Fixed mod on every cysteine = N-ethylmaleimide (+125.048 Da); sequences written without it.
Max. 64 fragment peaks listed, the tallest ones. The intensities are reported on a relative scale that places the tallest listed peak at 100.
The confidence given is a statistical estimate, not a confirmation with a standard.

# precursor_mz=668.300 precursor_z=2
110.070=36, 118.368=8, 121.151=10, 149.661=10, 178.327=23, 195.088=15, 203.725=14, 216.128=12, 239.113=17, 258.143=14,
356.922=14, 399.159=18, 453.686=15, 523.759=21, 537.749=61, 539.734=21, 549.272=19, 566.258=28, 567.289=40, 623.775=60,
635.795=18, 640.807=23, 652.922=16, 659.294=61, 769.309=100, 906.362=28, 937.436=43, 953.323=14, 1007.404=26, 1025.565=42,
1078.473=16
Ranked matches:
#1 SGLATHPDSAHGDA | 0.99
Mods: none
Theoretical neutral mass: 1334.5851 Da
Peptide ends: one end was not made by the enzyme
Assignments: y4 at 399.159 | y8 at 769.309 | y9 +H at 906.362 | y9^2 at 453.686 | y10 +T at 1007.404 | y11 +A at 1078.473 | y11^2 at 539.734 | b3 +SGL at 258.143 | b6 +ATH at 567.289 | b10 at 937.436 | b11^2 +H at 537.749 | b12^2 +G at 566.258 | b13^2 +D at 623.775 | b6-H2O at 549.272 | p-H2O^2 at 659.294 | internal-HG at 195.088 | internal-TH at 239.113 | immonium H at 110.070

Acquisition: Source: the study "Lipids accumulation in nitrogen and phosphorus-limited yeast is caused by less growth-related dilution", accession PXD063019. Organisms in this study: Yarrowia lipolytica and Rhodotorula toruloides. Recorded for this sample: strain: IFO0880; material: cells; method: label-free data-dependent acquisition, Orbitrap Fusion Lumos. For digestion, trypsin was used. Fragmentation was done with HCD.